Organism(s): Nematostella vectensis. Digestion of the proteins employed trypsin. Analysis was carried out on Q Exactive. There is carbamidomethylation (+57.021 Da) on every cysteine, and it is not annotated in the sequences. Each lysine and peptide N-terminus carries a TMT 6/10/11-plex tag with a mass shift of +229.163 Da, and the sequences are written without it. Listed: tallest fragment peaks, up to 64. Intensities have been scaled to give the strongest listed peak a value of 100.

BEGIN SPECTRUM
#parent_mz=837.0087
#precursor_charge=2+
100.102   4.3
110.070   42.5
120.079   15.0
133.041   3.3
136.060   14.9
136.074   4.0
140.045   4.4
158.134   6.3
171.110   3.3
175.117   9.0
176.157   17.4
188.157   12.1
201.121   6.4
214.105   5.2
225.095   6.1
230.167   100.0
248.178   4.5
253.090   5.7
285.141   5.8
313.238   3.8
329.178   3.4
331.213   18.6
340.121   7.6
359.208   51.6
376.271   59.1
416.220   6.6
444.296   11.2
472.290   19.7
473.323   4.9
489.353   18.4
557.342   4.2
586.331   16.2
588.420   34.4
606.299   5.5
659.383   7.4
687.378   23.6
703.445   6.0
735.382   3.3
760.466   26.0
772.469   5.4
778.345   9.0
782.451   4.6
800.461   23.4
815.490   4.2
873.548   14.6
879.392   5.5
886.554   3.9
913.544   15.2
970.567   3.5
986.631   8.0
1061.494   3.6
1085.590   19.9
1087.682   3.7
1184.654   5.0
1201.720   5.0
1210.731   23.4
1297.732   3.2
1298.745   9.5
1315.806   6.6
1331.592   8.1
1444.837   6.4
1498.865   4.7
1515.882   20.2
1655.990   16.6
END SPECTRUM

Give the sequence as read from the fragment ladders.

The precursor at m/z 837.0087 with charge 2+ has a neutral mass of 1672.003 Da.

The y ions, taken from the C-terminus, build up from water plus a proton (19.018):
y1 376.271: +357.253 = K(+229.16)
y2 489.353: +113.082 = L/I
y3 588.420: +99.067 = V
y4 703.445: +115.025 = D
y5 760.466: +57.021 = G
y6 873.548: +113.082 = L/I
y7 986.631: +113.083 = L/I
y8 1087.682: +101.051 = T
y9 1201.720: +114.038 = N
Intact peptide (MH+) less the final y ion: 471.29 = a gap consistent with E + L/I, after taking off the terminal +229.16

For the b series, read from the N-terminus and start from a proton (1.007):
b1 359.208: +358.201 = E with the terminal +229.16
b2 472.290: +113.082 = L/I
b3 586.331: +114.041 = N
b4 687.378: +101.047 = T
b5 800.461: +113.083 = L/I
b6 913.544: +113.083 = L/I
b7 970.567: +57.023 = G
b8 1085.590: +115.023 = D
b9 1184.654: +99.064 = V
b10 1297.732: +113.078 = L/I
Subtract the last b ion from the whole peptide (MH+, less water): 357.27 = K(+229.16)

Record: peptide EINTLIGDVIK, matched; mass 1672.018 Da, calculated. These steps cannot tell L from I.

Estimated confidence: 99%
Annotated peaks:
ion	m/z
internal-IG	171.11
cleaved tag	230.17
internal-INT	329.18
a1	331.21
b1	359.21
y1	376.27
a2	444.30
b2	472.29
y2	489.35
b3	586.33
y3	588.42
a4	659.38
b4	687.38
y4	703.45
y5	760.47
a5	772.47
b5-18	782.45
b5	800.46
y6	873.55
b6	913.54
b7	970.57
y7	986.63
b8	1085.59
y8	1087.68
b9	1184.65
y9	1201.72
b10	1297.73